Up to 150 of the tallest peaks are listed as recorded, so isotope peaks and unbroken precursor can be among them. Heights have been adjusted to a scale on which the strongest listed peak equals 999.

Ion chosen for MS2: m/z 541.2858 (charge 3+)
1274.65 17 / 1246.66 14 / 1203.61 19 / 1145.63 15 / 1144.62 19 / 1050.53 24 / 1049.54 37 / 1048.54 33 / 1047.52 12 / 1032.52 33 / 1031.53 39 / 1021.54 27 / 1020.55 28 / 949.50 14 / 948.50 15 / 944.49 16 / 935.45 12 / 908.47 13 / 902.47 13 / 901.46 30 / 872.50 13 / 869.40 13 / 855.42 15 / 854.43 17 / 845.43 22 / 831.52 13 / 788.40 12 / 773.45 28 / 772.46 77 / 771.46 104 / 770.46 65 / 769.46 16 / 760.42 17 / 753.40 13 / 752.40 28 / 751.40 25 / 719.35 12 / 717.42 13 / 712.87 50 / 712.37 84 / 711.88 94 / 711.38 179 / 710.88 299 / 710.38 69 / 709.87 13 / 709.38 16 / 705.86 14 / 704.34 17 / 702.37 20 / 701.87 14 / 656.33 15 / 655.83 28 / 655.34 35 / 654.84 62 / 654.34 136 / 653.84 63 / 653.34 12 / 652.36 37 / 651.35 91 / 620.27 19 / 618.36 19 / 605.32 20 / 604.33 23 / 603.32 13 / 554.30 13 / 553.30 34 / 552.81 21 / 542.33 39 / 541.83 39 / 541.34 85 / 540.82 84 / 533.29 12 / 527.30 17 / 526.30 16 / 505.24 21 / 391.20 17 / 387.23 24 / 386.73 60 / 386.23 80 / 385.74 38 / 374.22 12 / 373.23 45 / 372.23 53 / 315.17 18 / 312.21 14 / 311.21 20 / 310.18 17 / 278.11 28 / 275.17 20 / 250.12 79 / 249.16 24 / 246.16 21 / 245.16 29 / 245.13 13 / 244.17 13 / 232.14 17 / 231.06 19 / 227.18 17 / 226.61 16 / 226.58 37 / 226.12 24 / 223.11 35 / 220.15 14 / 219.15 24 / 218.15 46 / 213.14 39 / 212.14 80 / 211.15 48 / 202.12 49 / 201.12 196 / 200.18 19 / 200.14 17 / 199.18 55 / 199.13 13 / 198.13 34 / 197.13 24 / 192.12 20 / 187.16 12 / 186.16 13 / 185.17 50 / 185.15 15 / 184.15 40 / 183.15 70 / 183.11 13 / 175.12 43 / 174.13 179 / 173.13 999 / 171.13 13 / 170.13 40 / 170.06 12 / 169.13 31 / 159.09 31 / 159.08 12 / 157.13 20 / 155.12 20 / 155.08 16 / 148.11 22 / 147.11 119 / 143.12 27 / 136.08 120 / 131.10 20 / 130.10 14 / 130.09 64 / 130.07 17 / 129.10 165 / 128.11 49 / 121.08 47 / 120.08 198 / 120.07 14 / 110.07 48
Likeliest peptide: SINYLSVGHPPFYK, 0.99
Precursor mass error: +3.4 ppm | Bonds covered: 10 of 13 | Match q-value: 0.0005 | Neutral mass: 1620.836 Da | Cleavage: one end was not made by the enzyme
Interpreted peaks: 110.07 [imm H], 120.08 [imm F], 129.10 [y1-H2O], 130.09 [y1-NH3], 136.08 [imm Y], 147.11 [y1], 173.13 [a2], 174.13 [a2+i], 183.11 [b2-H2O], 201.12 [b2], 250.12 [NY-CO internal], 278.11 [NY internal], 310.18 [y2], 315.17 [b3], 391.20 [INY internal], 554.30 [y4], 651.35 [y5], 652.36 [y5+i], 654.34 [y11^2], 654.84 [y11^2+i], 655.34 [y11^2+2i], 845.43 [y7], 944.49 [y8], 1031.53 [y9], 1144.62 [y10], 1145.63 [y10+i]

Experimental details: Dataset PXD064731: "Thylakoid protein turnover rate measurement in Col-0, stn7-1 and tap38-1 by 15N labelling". Sample organism: Arabidopsis thaliana. The sample: strain: Col-0; genotype: wild type; treatment: 15N metabolic labelling. Protease used: trypsin. Mass spectrometer Orbitrap Exploris 240, fragmentation HCD.